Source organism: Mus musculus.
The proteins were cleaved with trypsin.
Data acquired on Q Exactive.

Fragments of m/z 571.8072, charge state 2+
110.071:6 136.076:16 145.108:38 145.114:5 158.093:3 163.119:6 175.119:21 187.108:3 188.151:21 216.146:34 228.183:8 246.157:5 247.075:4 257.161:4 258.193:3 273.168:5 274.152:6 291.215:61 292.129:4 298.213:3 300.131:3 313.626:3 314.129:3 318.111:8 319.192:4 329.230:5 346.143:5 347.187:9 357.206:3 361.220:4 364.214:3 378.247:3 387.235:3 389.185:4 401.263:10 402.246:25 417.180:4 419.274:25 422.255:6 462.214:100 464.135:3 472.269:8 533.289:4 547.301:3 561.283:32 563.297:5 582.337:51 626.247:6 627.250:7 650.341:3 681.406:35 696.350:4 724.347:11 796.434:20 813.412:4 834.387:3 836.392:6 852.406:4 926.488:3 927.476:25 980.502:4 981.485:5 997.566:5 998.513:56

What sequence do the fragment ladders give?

Precursor m/z 571.8072, charge 2+, neutral mass 1141.600 Da.

y-ion series, C-terminus onward, starting at 19.018 (water plus a proton):
y1 291.215: +272.197 = K(+144.10)
y2 419.274: +128.059 = Q
y3 582.337: +163.063 = Y
y4 681.406: +99.069 = V
y5 796.434: +115.028 = D
y6 927.476: +131.042 = M
Gap from the last y ion to MH+: 215.13 = A with the terminal +144.10

b series from the N-terminal end, starting value H+ (1.007):
b1 216.146: +215.139 = A with the terminal +144.10
b2 347.187: +131.041 = M
b3 462.214: +115.027 = D
b4 561.283: +99.069 = V
b5 724.347: +163.064 = Y
b6 852.406: +128.059 = Q
The last b ion falls 272.19 short of MH+ minus water, which corresponds to K(+144.10)

Matched peptide: (itraq4)-AMDVYQK(itraq4). Calculated mass: 1141.605 Da.

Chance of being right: 0.99
Labelled peaks:
  136.08 imm Y
  145.11 tag ion
  188.15 a1
  216.15 b1
  247.08 internal MD
  291.22 y1
  292.13 internal YQ
  319.19 a2
  346.14 internal MDV
  347.19 b2
  401.26 y2-H2O
  402.25 y2-NH3
  419.27 y2
  462.21 b3
  533.29 a4
  561.28 b4
  563.30 precursor-NH3++
  582.34 y3
  681.41 y4
  696.35 a5
  724.35 b5
  796.43 y5
  834.39 b6-H2O
  852.41 b6
  927.48 y6